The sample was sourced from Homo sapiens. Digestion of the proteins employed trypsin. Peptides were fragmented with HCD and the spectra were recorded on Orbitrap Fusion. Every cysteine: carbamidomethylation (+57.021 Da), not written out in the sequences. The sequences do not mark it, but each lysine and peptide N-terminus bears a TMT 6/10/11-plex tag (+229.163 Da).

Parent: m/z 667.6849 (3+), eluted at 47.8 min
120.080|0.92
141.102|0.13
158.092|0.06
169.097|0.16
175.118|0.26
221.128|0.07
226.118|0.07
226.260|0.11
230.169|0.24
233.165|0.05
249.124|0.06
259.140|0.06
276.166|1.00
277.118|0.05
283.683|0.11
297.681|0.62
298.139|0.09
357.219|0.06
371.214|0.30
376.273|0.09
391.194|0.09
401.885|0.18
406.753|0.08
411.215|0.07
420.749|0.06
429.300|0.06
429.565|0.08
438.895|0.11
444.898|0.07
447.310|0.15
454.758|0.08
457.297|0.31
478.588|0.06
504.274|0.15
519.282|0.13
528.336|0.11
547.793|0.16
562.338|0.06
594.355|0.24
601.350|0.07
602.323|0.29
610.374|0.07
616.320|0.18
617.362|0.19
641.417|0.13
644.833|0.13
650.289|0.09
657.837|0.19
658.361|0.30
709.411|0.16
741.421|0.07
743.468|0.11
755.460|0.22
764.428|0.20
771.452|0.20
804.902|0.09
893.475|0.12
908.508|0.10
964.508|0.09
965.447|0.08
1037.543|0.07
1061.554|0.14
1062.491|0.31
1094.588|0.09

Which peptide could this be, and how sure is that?
GGLHFVVPSVEGSMAER (very strong)

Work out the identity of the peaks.
120.080 -> imm(F); 158.092 -> y(1)-NH3; 175.118 -> y(1); 230.169 -> whole tag; 297.681 -> b(4)++; 371.214 -> b(5)++; 420.749 -> b(6)++; 429.300 -> a(3); 457.297 -> b(3); 594.355 -> b(4); 650.289 -> y(6); 741.421 -> b(5); 1062.491 -> y(10)